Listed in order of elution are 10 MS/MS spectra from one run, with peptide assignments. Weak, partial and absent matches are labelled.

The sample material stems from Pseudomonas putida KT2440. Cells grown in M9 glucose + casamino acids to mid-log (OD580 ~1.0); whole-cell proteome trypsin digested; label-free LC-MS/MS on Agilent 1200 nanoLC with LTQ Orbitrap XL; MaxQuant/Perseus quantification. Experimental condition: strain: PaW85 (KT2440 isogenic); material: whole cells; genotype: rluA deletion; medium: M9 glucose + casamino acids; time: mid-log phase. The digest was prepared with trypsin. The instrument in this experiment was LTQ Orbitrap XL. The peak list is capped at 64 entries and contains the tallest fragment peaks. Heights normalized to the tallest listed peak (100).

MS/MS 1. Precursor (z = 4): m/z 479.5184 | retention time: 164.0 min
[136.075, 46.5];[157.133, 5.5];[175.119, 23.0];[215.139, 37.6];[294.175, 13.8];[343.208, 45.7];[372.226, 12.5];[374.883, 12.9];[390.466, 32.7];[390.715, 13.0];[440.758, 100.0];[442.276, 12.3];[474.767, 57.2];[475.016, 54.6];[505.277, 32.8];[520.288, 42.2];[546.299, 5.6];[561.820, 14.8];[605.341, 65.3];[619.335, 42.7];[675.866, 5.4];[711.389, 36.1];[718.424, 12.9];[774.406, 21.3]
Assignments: 175.119 y1 +R | 372.226 y6²⁺ | 440.758 y7²⁺ +H | 294.175 y7³⁺ | 505.277 y8²⁺ +E | 561.820 y9²⁺ +L | 374.883 y9³⁺ | 619.335 y10²⁺ +D | 711.389 y12²⁺ +AI | 520.288 y13³⁺ +H | 390.466 y13⁴⁺ | 546.299 b5-H2O | 774.406 b7-H2O | 215.139 a2 | 474.767 precursor-H2O⁴⁺ | 475.016 precursor-NH3⁴⁺ | 390.715 y13⁴⁺ 13C
Suggested sequence: ELLHAIDLEHEIGRLR as its M+1 isotope
Confidence in the match: 99%
Also possible: n/a
Modified residues: none
Chemical formula: C84H140N26O25
Calculated mass: 1913.0483 Da
Taxon: Pseudomonas putida

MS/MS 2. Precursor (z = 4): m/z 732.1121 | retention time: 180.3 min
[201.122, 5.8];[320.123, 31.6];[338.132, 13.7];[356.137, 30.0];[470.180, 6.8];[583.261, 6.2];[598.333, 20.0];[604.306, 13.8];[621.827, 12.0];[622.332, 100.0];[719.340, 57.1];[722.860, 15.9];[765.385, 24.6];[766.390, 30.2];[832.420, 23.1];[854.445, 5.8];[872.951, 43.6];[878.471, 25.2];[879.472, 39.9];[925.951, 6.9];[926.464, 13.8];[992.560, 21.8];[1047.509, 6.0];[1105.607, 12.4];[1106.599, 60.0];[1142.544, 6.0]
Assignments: 604.306 y5 | 719.340 y6 +D | 832.420 y7 +L | 598.333 b5 | 854.445 b7 +QQ | 926.464 b15²⁺ | 1047.509 b17²⁺ +LE
Suggested sequence: RAQLEQQMLDIEQMHLELDTAQER
Confidence in the match: 85%
Also possible: n/a
Modified residues: none
Chemical formula: C121H201N37O43S2
Calculated mass: 2924.4120 Da

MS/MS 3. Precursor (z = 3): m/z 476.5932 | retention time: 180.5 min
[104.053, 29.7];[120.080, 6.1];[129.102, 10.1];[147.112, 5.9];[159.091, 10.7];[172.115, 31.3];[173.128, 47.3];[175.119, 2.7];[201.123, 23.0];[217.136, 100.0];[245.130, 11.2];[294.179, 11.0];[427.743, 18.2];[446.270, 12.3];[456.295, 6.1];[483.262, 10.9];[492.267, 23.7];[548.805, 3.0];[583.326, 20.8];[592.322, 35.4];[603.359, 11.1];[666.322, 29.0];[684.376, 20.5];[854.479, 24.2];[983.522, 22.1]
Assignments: 175.119 y1 +R | 446.270 y4 +AIS | 583.326 y5 +H | 684.376 y6 +T | 854.479 y8 +GL | 427.743 y8²⁺ | 983.522 y9 +E | 492.267 y9²⁺ | 548.805 y10²⁺ +L | 592.322 y11²⁺ +S | 245.130 b2 +ML | 483.262 y9-H2O²⁺ | 217.136 a2 | 173.128 internal LS-CO | 201.123 internal LS | 104.053 Imm-M
Suggested sequence: MLSLEGLTHAISR
Confidence in the match: 99%
Also possible: n/a
Modified residues: none
Chemical formula: C61H106N18O19S
Calculated mass: 1426.7602 Da
Taxon: Pseudomonas putida
Peptide ends: one end was not made by the enzyme

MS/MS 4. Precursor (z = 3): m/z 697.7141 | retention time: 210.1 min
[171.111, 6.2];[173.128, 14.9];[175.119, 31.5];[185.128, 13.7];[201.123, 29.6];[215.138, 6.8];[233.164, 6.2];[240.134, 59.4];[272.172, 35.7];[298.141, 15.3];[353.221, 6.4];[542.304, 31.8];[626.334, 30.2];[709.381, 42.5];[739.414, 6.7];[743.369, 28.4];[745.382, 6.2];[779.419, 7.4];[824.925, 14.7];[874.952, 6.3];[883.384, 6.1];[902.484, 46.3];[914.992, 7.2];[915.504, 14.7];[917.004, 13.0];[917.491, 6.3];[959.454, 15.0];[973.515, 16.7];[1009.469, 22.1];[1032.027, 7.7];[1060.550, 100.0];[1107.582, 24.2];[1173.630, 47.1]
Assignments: 175.119 y1 +R | 626.334 y5 | 739.414 y6 +I | 902.484 y7 +Y | 973.515 y8 +A | 1060.550 y9 +S | 1173.630 y10 +L | 824.925 y14²⁺ | 917.004 y16²⁺ +LA | 917.491 b8 | 240.134 b2-H2O | 353.221 b3-H2O | 173.128 internal LS-CO | 185.128 internal LA | 201.123 internal LS
Suggested sequence: EKLAAYQLLSAYINHSIR as its M+1 isotope
Confidence in the match: 85%
Also possible: n/a
Modified residues: none
Chemical formula: C95H152N26O27
Calculated mass: 2089.1320 Da
Taxon: Pseudomonas putida

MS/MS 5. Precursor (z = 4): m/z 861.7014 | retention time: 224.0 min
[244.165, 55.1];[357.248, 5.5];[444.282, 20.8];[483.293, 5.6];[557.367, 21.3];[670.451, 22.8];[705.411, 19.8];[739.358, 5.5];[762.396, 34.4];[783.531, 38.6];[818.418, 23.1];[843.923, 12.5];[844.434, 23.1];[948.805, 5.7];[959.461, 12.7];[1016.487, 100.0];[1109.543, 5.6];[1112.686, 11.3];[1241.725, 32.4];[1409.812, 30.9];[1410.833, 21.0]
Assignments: 244.165 y2 +PK | 357.248 y3 +L | 444.282 y4 +S | 557.367 y5 +I | 670.451 y6 +L | 783.531 y7 +L | 1112.686 y10 +DTL | 1241.725 y11 +E | 1409.812 y13 +PA | 705.411 y13²⁺ | 483.293 b5 | 762.396 b16²⁺ | 843.923 b17²⁺ +Y | 959.461 b19²⁺ +C[Carbamidomethyl]A | 1016.487 b20²⁺ +N
Suggested sequence: LPSGKPGDKGAAALMEYC[Carbamidomethyl]ANPAEDTLLLISLPK as its M+3 isotope
Confidence in the match: 90%
Also possible: n/a
Modified residues: carbamidomethylation on C18
Chemical formula: C152H250N38O48S2
Calculated mass: 3439.7731 Da
Taxon: Pseudomonas putida

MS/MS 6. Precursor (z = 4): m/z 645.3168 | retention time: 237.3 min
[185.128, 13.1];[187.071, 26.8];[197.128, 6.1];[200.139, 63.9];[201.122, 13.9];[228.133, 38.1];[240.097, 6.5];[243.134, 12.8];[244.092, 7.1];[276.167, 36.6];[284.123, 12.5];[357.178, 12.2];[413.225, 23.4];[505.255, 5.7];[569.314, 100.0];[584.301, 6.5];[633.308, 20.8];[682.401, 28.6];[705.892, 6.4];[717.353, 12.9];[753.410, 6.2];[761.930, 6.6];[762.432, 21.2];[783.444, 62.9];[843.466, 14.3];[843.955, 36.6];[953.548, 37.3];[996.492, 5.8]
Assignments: none
Suggested sequence: unknown

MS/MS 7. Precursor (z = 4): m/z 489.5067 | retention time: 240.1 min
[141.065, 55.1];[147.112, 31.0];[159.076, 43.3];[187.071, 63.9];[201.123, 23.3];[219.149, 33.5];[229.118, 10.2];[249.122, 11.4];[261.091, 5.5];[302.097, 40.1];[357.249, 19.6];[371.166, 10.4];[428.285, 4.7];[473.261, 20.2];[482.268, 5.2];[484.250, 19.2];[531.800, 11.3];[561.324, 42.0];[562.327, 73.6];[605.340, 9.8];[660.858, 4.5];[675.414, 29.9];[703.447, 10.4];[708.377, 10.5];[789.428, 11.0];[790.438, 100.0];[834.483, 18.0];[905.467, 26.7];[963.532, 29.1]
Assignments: 147.112 y1 +K | 357.249 y3 +PI | 428.285 y4 +A | 703.447 y6 +FK | 834.483 y7 +M | 963.532 y8 +E | 482.268 y8²⁺ | 531.800 y9²⁺ +V | 605.340 y10²⁺ +F | 371.166 b4 | 484.250 b5 +L | 473.261 y8-H2O²⁺ | 660.858 y11-H2O²⁺
Suggested sequence: ANQGLMEFVEMFKAPIK as its M+2 isotope
Confidence in the match: 99%
Also possible: n/a
Modified residues: none
Chemical formula: C89H141N21O24S2
Calculated mass: 1951.9900 Da
Taxon: Pseudomonas putida

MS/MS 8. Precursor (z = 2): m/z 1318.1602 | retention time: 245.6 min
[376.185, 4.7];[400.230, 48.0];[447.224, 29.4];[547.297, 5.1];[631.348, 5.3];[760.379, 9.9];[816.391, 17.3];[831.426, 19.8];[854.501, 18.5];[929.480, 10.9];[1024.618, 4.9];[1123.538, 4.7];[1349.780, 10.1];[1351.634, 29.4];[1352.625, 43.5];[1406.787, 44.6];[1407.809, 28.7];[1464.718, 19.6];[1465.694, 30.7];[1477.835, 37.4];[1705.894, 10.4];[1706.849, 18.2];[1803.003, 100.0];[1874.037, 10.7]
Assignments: 400.230 y4 | 547.297 y5 +F | 1123.538 y10 | 1352.625 y13 +GGN[Deamidated] | 1465.694 y14 +L | 1706.849 y16 +QI | 816.391 b8 | 929.480 b9 +I
Suggested sequence: ATQMALEAIQILGGN[Deamidated]GYINEFPAGR
Confidence in the match: 75%
Also possible: n/a

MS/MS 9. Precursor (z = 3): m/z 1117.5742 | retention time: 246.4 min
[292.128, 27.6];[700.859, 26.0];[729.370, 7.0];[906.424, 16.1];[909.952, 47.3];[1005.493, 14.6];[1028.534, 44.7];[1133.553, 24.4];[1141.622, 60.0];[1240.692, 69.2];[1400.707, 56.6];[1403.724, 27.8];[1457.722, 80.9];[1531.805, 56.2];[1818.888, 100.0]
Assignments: 906.424 y7 | 1005.493 y8 +V | 1133.553 y9 +Q | 1400.707 y12 +PGL | 700.859 y12²⁺ | 1457.722 y13 +G | 729.370 y13²⁺ | 1818.888 y16 +PTY | 909.952 y16²⁺ | 1028.534 b10 | 1141.622 b11 +L | 1240.692 b12 +V | 1531.805 b14 +YQ | 292.128 internal YQ
Suggested sequence: KVEMGLLDAALVYQPTYGPGLQVEQLMEEK as its M+1 isotope
Confidence in the match: 90%
Also possible: n/a
Modified residues: none
Chemical formula: C150H241N35O47S2
Calculated mass: 3348.6986 Da
Taxon: Pseudomonas putida

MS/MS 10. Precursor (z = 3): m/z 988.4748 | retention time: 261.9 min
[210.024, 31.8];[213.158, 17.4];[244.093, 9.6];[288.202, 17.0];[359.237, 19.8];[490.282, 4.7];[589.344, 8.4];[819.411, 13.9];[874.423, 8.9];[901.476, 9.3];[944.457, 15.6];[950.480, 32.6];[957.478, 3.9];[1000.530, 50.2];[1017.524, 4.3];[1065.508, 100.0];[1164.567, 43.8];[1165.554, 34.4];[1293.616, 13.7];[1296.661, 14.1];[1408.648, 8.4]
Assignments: 288.202 y2 +LR | 359.237 y3 +A | 490.282 y4 +M | 589.344 y5 +V | 950.480 y8 +MTE | 1065.508 y9 +D | 1164.567 y10 +V | 1293.616 y11 +E | 213.158 b2 +LV | 944.457 b9 | 244.093 internal NE
Suggested sequence: LVEAQSNMAM[Oxidation]LTTFNEVDMTEVMALR as its M+3 isotope
Confidence in the match: 60%
Also possible: LVEAQSNM[Oxidation]AMLTTFNEVDMTEVMALR as its M+3 isotope - 20%; LVEAQSNMAM[Oxidation]LTTFN[Deamidated]EVDMTEVMALR as its M+2 isotope - 10%
Taxon: Pseudomonas putida